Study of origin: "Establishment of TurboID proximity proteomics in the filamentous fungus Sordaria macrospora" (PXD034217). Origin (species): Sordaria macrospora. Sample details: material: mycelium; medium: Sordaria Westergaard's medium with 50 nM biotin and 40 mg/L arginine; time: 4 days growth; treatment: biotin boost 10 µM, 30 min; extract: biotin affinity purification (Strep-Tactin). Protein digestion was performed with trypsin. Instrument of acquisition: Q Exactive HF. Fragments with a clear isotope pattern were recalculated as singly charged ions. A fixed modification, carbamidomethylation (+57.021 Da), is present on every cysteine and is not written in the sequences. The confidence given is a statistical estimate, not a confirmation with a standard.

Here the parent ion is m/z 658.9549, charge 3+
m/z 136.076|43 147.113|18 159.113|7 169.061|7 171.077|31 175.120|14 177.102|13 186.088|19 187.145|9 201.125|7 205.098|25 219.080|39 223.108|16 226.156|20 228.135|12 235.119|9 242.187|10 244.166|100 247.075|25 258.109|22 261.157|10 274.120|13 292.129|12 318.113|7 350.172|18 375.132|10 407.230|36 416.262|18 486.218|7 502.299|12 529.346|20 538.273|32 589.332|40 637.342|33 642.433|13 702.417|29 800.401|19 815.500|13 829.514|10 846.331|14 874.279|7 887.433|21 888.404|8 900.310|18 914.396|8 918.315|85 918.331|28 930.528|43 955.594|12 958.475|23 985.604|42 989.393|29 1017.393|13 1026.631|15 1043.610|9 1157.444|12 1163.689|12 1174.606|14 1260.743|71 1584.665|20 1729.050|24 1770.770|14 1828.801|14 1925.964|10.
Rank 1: FGSVTECDVASYVMYPK with a sodium ion in place of a proton (+21.982 Da); the site is not settled, probability 0.90
Taxon: Sordaria macrospora
Neutral mass: 1973.843 Da
Ions assigned:
m/z 136.076|43[imm. Y] 147.113|18[y1] 159.113|7[none] 169.061|7[none] 171.077|31[none] 175.120|14[none] 177.102|13[a2] 186.088|19[none] 187.145|9[none] 201.125|7[none] 205.098|25[b2] 219.080|39[none] 223.108|16[none] 226.156|20[y2-H2O] 228.135|12[none] 235.119|9[none] 242.187|10[none] 244.166|100[y2] 247.075|25[none] 258.109|22[none] 261.157|10[none] 274.120|13[b3-H2O] 292.129|12[b3] 318.113|7[none] 350.172|18[internal-SYV] 375.132|10[none] 407.230|36[y3] 416.262|18[none] 486.218|7[none] 502.299|12[none] 529.346|20[none] 538.273|32[y4] 589.332|40[none] 637.342|33[y5] 642.433|13[none] 702.417|29[none] 800.401|19[y6] 815.500|13[none] 829.514|10[none] 846.331|14[none] 874.279|7[none] 887.433|21[y7] 888.404|8[none] 900.310|18[b8-H2O] 914.396|8[y16++] 918.315|85[none] 918.331|28[b8] 930.528|43[none] 955.594|12[none] 958.475|23[y8] 985.604|42[none] 989.393|29[none] 1017.393|13[b9] 1026.631|15[none] 1043.610|9[none] 1157.444|12[b11-H2O] 1163.689|12[none] 1174.606|14[none] 1260.743|71[none] 1584.665|20[y13] 1729.050|24[none] 1770.770|14[y15] 1828.801|14[none] 1925.964|10[none].